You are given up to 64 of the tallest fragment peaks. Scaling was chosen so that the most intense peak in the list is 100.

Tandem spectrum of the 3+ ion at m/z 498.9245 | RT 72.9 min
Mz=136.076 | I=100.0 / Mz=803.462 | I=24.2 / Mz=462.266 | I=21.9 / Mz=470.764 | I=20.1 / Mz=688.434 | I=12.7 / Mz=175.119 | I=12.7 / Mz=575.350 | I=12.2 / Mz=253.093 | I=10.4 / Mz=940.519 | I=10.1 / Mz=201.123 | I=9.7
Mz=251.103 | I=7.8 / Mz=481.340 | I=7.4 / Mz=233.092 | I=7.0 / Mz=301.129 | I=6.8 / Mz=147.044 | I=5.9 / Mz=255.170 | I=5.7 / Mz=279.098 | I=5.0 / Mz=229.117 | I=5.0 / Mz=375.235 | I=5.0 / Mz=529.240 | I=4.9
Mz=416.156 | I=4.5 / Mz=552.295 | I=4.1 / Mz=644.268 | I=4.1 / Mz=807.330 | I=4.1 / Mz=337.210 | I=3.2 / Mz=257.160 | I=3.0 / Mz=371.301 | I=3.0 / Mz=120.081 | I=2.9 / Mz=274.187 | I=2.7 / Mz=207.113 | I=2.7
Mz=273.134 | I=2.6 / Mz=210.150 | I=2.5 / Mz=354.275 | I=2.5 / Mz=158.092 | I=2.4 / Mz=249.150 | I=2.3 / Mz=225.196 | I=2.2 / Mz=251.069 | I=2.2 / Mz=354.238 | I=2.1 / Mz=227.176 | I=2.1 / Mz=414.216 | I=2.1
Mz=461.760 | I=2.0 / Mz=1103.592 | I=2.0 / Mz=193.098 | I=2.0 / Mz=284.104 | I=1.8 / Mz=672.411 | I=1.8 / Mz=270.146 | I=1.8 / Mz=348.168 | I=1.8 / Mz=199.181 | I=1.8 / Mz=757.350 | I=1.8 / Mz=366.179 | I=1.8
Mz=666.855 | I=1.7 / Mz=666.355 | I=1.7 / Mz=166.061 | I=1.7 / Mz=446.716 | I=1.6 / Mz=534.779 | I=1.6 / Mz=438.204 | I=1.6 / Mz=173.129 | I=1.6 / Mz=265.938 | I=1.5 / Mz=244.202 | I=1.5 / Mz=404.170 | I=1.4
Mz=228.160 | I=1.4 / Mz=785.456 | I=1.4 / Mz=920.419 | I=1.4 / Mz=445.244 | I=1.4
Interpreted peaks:
* 136.076 = Y immonium
* 158.092 = y1-17
* 173.129 = LS-28 internal
* 175.119 = y1
* 199.181 = LL-28 internal
* 201.123 = LS internal
* 227.176 = LL internal
* 229.117 = DL internal
* 251.103 = a2
* 253.093 = HD internal
* 257.160 = y2-17
* 273.134 = YH-28 internal
* 274.187 = y2
* 279.098 = b2
* 301.129 = YH internal
* 366.179 = HDL internal
* 375.235 = y3
* 404.170 = b6(2+)
* 414.216 = LYH internal
* 416.156 = YHD internal
* 445.244 = y4-17
* 461.760 = y8-18(2+)
* 462.266 = y4
* 470.764 = y8(2+)
* 529.240 = DLYH internal
* 552.295 = y9(2+)
* 575.350 = y5
* 666.355 = y11(2+)
* 666.855 = y11(2+)+i
* 688.434 = y6
* 785.456 = y7-18
* 803.462 = y7
* 807.330 = b6
* 920.419 = b7
* 940.519 = y8
* 1103.592 = y9
Shortlist: {"YDLYHDLLSTVR": "99%"}
Modified residues: none | Monoisotopic mass: 1493.7514 Da | Precursor mass error: +0.2 ppm | Intensity explained: 80% | From protein: Exportin-1 (PTSG_04428, F2U8J1) | Precursor neutral mass: 1493.752 Da | Residues the ladder does not order: none

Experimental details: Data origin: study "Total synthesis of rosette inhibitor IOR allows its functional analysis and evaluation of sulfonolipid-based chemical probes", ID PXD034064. The proteins underwent trypsin digestion.